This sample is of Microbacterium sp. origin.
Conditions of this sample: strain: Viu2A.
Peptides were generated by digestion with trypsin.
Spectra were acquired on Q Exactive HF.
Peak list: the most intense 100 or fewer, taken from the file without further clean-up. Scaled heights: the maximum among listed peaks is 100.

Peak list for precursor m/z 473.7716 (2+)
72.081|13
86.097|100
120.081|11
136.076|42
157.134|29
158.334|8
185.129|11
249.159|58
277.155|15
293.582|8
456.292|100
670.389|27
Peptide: IYVDPAIR
Estimated confidence: 0.90
Elemental formula: C44H71N11O12; Monoisotopic mass: 945.5284 Da; Mass error: +0.3 ppm; Explained intensity: 94%; Cleavages seen: 2 of 7; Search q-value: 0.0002; Measured neutral mass: 945.529 Da
Matched peaks: y4 456.29, y6 670.39, b2 277.16, a2 249.16, int. AI-CO 157.13, int. AI 185.13, immonium V 72.08, immonium L/I 86.10, immonium Y 136.08